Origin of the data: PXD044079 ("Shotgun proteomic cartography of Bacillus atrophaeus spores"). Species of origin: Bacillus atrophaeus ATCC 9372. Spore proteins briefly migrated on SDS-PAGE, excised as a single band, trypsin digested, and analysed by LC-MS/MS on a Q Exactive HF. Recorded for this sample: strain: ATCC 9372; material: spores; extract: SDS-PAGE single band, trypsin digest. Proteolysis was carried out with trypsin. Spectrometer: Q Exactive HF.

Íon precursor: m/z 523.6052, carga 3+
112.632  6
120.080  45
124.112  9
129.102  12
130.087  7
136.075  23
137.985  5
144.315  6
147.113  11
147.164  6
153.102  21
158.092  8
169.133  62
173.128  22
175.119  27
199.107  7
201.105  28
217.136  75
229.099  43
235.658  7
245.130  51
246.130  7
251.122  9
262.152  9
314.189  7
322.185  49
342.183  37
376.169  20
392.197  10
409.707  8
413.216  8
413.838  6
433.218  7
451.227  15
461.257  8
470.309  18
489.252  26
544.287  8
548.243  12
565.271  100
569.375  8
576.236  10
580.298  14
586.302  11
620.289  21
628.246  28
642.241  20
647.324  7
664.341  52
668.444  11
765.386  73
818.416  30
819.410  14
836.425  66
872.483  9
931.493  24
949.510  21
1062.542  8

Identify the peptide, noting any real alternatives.
IMFPMIATVNEFR - 0.99

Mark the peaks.
  175.119 y_1 +R
  322.185 y_2 +F
  451.227 y_3 +E
  565.271 y_4 +N
  664.341 y_5 +V
  765.386 y_6 +T
  836.425 y_7 +A
  949.510 y_8 +I
  245.130 b_2 +IM
  392.197 b_3 +F
  489.252 b_4 +P
  620.289 b_5 +M
  158.092 y_1-NH3
  433.218 y_3-H2O
  548.243 y_4-NH3
  647.324 y_5-NH3
  818.416 y_7-H2O
  819.410 y_7-NH3
  409.707 y_7-H2O^2+
  931.493 y_8-H2O
  1062.542 y_9-H2O
  580.298 y_10-H2O^2+
  217.136 a_2
  461.257 a_4
  201.105 internal PM-CO
  229.099 internal PM
  342.183 internal PMI
  376.169 internal MFP
  120.080 Imm-F

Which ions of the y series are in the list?
y1, y2, y3, y4, y5, y6, y7 and y8.